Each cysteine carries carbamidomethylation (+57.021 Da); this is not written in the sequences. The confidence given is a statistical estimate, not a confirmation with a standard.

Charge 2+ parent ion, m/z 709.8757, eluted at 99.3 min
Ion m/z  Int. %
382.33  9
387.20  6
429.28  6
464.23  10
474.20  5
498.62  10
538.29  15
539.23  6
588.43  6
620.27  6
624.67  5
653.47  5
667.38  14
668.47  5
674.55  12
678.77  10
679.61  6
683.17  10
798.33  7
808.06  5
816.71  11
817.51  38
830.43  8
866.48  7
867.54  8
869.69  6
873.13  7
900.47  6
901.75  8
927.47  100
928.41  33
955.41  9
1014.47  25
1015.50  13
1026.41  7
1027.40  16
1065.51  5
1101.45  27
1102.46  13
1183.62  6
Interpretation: LGFSSPYEGVLNK[Label:13C(6)15N(2)]
Probability correct: 0.99
Monoisotopic mass: 1417.7333 Da
Matched intensity: 55%
Cleavages seen: 8 of 12
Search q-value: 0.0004
Taxon: Homo sapiens
Observed mass: 1417.737 Da
Order not fixed by the main ion series: G2-F3, G9-V10, L11-K13
Peak labels: 382.33 is y3+ | 387.20 is b4-H2O+ | 474.20 is b5-H2O+ | 538.29 is y5+ | 539.23 is y5+ M+1 | 653.47 is y12++ | 667.38 is y6+ | 668.47 is y6+ M+1 | 830.43 is y7+ | 927.47 is y8+ | 928.41 is y8+ M+1 | 1014.47 is y9+ | 1015.50 is y9+ M+1 | 1101.45 is y10+ | 1102.46 is y10+ M+1

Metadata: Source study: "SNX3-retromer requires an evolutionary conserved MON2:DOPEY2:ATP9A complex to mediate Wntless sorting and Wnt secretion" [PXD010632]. The material is from Homo sapiens. Sample conditions: strain: RPE-1; material: cell lysate; extract: GFP nanotrap immunoprecipitation; silac channels: GFP (light), GFP-SNX3 (medium), GFP-SNX12 (heavy). The protein sample was treated with trypsin for digestion. Instrument: LTQ Orbitrap Velos (fragmentation by CID). Fragments were measured at unit resolution, so match them within 0.5 m/z.